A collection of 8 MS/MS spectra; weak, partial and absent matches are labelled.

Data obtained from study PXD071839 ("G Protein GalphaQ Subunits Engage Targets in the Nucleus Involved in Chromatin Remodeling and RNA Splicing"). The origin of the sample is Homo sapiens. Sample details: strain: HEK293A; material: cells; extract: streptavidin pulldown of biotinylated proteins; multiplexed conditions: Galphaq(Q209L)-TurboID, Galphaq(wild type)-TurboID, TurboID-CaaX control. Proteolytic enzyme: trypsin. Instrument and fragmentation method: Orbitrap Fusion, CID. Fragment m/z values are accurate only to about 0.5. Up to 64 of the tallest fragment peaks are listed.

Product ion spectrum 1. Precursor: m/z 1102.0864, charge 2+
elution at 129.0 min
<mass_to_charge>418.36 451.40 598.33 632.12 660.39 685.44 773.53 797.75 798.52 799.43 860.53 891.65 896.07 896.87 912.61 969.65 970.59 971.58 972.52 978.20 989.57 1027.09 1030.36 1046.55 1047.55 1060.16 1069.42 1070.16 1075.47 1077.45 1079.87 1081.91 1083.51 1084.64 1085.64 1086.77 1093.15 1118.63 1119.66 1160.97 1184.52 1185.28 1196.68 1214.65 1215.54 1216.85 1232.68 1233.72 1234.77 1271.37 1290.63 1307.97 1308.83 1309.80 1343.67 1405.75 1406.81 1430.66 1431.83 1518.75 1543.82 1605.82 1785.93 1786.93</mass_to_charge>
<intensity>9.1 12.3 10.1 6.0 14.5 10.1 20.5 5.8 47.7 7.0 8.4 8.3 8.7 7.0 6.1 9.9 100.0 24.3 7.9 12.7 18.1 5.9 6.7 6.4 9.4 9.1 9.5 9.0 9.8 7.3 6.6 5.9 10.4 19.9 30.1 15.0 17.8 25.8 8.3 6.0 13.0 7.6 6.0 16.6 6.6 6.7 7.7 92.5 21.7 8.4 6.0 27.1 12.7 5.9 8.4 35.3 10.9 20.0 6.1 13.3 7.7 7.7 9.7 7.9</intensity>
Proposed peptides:
- (tmtpro)-INQLSEEN(deam)GDLSFK(tmtpro) - 99%
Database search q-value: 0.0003
Precursor neutral mass: 2202.158 Da
Matched peaks: 418.36 -> b1; 451.40 -> y1; 598.33 -> y2; 660.39 -> b3; 685.44 -> y3; 773.53 -> b4; 798.52 -> y4; 799.43 -> y4 M+1; 860.53 -> b5; 970.59 -> y6; 989.57 -> b6; 1085.64 -> y7; 1086.77 -> y7 M+1; 1093.15 -> precursor-H2O++; 1118.63 -> b7; 1119.66 -> b7 M+1; 1196.68 -> y8-H2O; 1214.65 -> y8; 1215.54 -> y8 M+1; 1233.72 -> b8; 1234.77 -> b8 M+1; 1290.63 -> b9; 1343.67 -> y9; 1405.75 -> b10; 1406.81 -> b10 M+1; 1430.66 -> y10; 1431.83 -> y10 M+1; 1518.75 -> b11; 1543.82 -> y11; 1605.82 -> b12; 1785.93 -> y13; 1786.93 -> y13 M+1

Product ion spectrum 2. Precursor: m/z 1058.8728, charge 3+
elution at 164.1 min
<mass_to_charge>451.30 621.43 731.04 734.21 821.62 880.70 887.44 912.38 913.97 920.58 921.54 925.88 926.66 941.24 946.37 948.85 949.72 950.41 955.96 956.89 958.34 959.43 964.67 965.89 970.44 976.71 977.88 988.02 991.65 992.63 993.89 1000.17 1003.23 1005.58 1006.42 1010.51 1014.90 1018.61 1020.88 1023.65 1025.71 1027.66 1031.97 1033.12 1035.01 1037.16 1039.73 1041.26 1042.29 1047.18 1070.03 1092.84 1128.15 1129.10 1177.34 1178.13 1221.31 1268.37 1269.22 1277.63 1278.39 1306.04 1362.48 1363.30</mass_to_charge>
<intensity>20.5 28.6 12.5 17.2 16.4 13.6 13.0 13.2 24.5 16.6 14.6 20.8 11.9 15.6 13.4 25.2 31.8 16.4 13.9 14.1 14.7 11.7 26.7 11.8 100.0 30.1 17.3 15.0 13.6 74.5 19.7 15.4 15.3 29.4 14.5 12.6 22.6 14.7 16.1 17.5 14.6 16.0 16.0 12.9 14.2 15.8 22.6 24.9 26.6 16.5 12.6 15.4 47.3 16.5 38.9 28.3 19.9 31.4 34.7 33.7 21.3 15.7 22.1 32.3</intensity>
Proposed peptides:
- (tmtpro)-AHEPTYFTVDC(cam)AEAGQ(deam)GDVSIGIK(tmtpro) - 30%
- (tmtpro)-AHEPTYFTVDC(cam)AEAGQGDVSIGIK(tmtpro) with an M+1 precursor - 15%
- other - 55%
Either deamidation, or the instrument picked a heavier isotope.
Precursor neutral mass: 3173.597 Da
Matched peaks (best match): 451.30 -> y1; 621.43 -> y3; 734.21 -> y4; 920.58 -> y6; 948.85 -> b14++; 1003.23 -> b6; 1042.29 -> b16++; 1128.15 -> b18++; 1177.34 -> b19++; 1221.31 -> b20++ or y9; 1268.37 -> b21-H2O++; 1277.63 -> b21++; 1306.04 -> b22++; 1362.48 -> b23++

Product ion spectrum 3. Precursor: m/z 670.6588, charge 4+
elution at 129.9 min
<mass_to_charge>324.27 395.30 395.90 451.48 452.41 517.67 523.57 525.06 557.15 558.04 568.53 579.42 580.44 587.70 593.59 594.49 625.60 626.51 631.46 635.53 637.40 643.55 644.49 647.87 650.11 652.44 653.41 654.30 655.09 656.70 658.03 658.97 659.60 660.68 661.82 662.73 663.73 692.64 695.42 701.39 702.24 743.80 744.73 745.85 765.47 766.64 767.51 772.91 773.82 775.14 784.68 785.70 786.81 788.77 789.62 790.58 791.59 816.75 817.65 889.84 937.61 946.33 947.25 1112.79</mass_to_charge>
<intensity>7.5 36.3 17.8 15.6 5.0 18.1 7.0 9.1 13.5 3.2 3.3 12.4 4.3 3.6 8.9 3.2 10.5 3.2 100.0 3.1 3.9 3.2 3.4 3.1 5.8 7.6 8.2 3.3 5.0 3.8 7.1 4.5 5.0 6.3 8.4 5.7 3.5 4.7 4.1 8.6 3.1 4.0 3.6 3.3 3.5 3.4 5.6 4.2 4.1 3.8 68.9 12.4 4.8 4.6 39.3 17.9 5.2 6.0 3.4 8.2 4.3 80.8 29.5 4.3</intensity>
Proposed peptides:
- (tmtpro)-WLSDNQSK(tmtpro)PLIPLQK(tmtpro) - 99%
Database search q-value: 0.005
Precursor neutral mass: 2678.606 Da
Cleavage: one end was not made by the enzyme
Matched peaks: 395.30 -> y4++; 451.48 -> y1; 452.41 -> y1 M+1; 525.06 -> b6++; 557.15 -> y7++; 579.42 -> y2; 580.44 -> y2 M+1; 625.60 -> y11+++; 692.64 -> y3; 784.68 -> b8++; 789.62 -> y4; 790.58 -> y4 M+1; 816.75 -> y9++; 889.84 -> b10++; 946.33 -> b11++; 1112.79 -> y7

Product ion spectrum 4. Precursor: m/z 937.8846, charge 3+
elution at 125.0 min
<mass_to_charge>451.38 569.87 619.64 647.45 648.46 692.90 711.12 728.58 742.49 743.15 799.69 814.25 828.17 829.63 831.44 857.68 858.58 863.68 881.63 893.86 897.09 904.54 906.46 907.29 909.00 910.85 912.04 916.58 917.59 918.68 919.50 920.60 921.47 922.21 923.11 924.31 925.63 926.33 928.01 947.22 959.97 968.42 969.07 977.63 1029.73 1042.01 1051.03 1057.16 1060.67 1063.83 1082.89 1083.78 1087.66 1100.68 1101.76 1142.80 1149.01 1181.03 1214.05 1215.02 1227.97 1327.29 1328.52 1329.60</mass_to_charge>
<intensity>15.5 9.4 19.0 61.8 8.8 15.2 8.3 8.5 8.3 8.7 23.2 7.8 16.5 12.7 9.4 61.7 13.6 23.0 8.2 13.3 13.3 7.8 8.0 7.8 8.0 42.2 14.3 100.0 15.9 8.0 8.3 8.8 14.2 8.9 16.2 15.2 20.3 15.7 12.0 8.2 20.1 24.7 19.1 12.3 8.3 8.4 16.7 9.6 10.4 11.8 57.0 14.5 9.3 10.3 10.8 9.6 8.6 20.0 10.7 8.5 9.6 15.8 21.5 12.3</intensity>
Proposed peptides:
- (tmtpro)-LLHYLGHVM(ox)VNGPTTPIPVK(tmtpro) with an M+1 precursor - 50%
- (tmtpro)-LLHYLGHVM(ox)VN(deam)GPTTPIPVK(tmtpro) - 45%
Either deamidation, or the instrument picked a heavier isotope.
Precursor neutral mass: 2810.632 Da (M+1 peak)
Matched peaks (best match): 451.38 -> y1; 619.64 -> b8++; 647.45 -> y3; 648.46 -> y3 M+1; 692.90 -> b9++; 742.49 -> b10++ or y4-H2O; 799.69 -> b11++; 828.17 -> b12++ or y13-H2O++; 831.44 -> b4; 857.68 -> y5; 858.58 -> y5 M+1; 916.58 -> a5; 977.63 -> b15++; 1082.89 -> b17++; 1181.03 -> b19++

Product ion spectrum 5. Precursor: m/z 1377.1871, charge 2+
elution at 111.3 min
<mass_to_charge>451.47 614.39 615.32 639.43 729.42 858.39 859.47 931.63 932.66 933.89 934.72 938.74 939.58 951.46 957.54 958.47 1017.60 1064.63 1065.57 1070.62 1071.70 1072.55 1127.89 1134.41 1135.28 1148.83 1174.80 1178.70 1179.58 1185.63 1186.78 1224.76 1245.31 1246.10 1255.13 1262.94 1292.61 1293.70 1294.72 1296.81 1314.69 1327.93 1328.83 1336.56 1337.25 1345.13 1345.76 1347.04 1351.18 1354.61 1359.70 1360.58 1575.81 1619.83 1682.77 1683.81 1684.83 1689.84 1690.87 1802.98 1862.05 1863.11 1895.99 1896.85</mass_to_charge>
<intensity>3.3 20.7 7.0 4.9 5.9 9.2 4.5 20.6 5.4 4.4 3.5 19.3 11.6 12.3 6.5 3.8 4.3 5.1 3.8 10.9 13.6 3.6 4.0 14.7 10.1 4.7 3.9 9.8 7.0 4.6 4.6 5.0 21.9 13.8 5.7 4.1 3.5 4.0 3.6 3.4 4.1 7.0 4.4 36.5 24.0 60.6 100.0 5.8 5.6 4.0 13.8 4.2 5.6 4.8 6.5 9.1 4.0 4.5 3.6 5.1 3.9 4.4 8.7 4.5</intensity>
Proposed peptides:
- (tmtpro)-TSQNSELNNM(ox)Q(deam)DLVEDYK(tmtpro) - 75%
- (tmtpro)-TSQNSELNN(deam)M(ox)QDLVEDYK(tmtpro) - 10%
- other - 15%
The site of the modification is ambiguous.
Precursor neutral mass: 2752.360 Da
Matched peaks (best match): 451.47 -> y1; 614.39 -> y2; 615.32 -> y2 M+1; 729.42 -> y3; 858.39 -> y4; 859.47 -> y4 M+1; 951.46 -> b6; 957.54 -> y5; 958.47 -> y5 M+1; 1064.63 -> b7; 1065.57 -> b7 M+1; 1070.62 -> y6; 1174.80 -> y17++; 1178.70 -> b8; 1179.58 -> b8 M+1; 1185.63 -> y7; 1292.61 -> b9; 1314.69 -> y8; 1575.81 -> y10; 1683.81 -> b12; 1684.83 -> b12 M+1; 1689.84 -> y11; 1690.87 -> y11 M+1; 1802.98 -> y12; 1895.99 -> b14; 1896.85 -> b14 M+1

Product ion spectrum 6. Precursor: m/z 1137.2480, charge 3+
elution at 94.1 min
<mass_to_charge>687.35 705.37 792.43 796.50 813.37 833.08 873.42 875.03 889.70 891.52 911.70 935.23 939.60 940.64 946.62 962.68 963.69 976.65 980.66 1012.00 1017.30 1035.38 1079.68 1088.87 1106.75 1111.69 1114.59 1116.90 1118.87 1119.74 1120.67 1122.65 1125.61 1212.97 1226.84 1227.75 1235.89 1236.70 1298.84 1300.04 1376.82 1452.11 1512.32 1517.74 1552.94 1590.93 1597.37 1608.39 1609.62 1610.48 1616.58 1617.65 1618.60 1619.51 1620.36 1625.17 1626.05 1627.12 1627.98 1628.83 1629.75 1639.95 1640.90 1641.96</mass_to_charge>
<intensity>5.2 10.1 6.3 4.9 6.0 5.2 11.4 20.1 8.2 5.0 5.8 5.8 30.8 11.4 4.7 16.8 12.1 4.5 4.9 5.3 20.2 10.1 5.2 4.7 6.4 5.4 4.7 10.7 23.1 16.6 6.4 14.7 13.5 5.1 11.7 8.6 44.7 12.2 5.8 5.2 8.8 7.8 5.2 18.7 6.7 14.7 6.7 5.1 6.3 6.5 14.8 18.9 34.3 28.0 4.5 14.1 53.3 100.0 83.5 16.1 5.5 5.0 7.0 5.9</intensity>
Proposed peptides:
- (tmtpro)-AMK(tmtpro)PPGGESSNLFGSPEEATPSSRPN(deam)R - 30%
- (tmtpro)-AMK(tmtpro)PPGGESSN(deam)LFGSPEEATPSSRPNR - 25%
- (tmtpro)-AMK(tmtpro)PPGGESSNLFGSPEEATPSSRPNR with an M+1 precursor - 15%
- other - 30%
Precursor neutral mass: 3408.722 Da
Matched peaks (best match): 796.50 -> y7-H2O; 833.08 -> b11++; 873.42 -> y16++; 889.70 -> b12++; 911.70 -> a3; 939.60 -> b3; 940.64 -> b3 M+1; 1017.30 -> y19++; 1035.38 -> b15++; 1235.89 -> y24++; 1298.84 -> b20++; 1376.82 -> b8; 1512.32 -> b24++; 1517.74 -> y26++; 1618.60 -> b26++

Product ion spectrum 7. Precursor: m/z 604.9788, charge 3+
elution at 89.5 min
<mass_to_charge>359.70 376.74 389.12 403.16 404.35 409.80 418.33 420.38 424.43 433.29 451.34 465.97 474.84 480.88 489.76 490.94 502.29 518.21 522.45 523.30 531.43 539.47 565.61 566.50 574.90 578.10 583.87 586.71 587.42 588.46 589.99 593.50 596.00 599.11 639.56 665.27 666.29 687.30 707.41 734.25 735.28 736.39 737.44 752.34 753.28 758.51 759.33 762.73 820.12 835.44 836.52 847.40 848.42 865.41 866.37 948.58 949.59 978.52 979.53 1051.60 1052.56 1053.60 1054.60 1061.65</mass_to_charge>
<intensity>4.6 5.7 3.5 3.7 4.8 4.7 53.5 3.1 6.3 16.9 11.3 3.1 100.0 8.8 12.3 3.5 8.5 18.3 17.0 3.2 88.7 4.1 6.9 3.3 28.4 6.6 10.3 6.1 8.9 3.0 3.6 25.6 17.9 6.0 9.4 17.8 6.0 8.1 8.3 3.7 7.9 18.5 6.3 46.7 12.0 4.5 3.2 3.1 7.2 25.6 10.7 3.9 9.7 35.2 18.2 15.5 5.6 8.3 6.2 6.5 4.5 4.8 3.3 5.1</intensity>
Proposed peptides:
- (tmtpro)-SETNVILSM(ox)DNNR - 99%
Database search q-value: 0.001
Precursor neutral mass: 1811.915 Da
Cleavage: one end was not made by the enzyme
Matched peaks: 376.74 -> y6++; 403.16 -> y3; 418.33 -> b5++; 433.29 -> y7++; 474.84 -> b6++; 480.88 -> y8-H2O++; 489.76 -> y8++; 518.21 -> y4; 522.45 -> b7-H2O++; 531.43 -> b7++; 539.47 -> y9++; 574.90 -> b8++; 587.42 -> y10-H2O++; 639.56 -> b9-H2O++; 665.27 -> y5; 666.29 -> y5 M+1; 734.25 -> y6-H2O; 735.28 -> y6-NH3; 736.39 -> b4; 737.44 -> b4 M+1; 752.34 -> y6; 753.28 -> y6 M+1; 835.44 -> b5; 836.52 -> b5 M+1; 847.40 -> y7-H2O; 865.41 -> y7; 866.37 -> y7 M+1; 948.58 -> b6; 949.59 -> b6 M+1; 978.52 -> y8; 979.53 -> y8 M+1; 1061.65 -> b7

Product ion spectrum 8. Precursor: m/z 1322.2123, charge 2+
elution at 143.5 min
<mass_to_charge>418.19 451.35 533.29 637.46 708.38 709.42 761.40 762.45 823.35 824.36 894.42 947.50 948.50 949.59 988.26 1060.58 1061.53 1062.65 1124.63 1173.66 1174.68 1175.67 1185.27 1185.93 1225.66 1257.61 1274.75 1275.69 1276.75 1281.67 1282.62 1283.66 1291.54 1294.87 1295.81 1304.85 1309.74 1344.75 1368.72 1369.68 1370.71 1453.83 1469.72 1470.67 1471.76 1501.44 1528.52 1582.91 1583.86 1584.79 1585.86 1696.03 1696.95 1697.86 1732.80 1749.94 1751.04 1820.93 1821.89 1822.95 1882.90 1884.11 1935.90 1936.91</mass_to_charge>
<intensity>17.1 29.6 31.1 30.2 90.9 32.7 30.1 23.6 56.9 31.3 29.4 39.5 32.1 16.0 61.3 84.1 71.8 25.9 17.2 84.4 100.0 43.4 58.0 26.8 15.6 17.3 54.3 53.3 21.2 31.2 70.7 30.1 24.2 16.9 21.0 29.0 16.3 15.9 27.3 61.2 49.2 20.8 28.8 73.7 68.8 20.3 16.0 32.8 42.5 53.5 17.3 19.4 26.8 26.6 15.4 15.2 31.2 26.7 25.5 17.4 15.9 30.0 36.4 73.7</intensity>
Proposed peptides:
- (tmtpro)-INTQWLLTSGTTEAN(deam)AWK(tmtpro) - 99%
Precursor neutral mass: 2642.410 Da
Matched peaks: 418.19 -> b1; 451.35 -> y1; 637.46 -> y2; 708.38 -> y3; 709.42 -> y3 M+1; 761.40 -> b4; 823.35 -> y4; 824.36 -> y4 M+1; 894.42 -> y5; 947.50 -> b5; 1060.58 -> b6; 1061.53 -> b6 M+1; 1124.63 -> y7; 1173.66 -> b7; 1225.66 -> y8; 1257.61 -> b8-NH3; 1274.75 -> b8; 1275.69 -> b8 M+1; 1282.62 -> y9; 1283.66 -> y9 M+1; 1344.75 -> b9-NH3; 1369.68 -> y10; 1370.71 -> y10 M+1; 1470.67 -> y11; 1471.76 -> y11 M+1; 1583.86 -> y12; 1696.95 -> y13; 1697.86 -> y13 M+1; 1732.80 -> b13-NH3; 1749.94 -> b13; 1820.93 -> b14; 1821.89 -> b14 M+1; 1882.90 -> y14; 1935.90 -> b15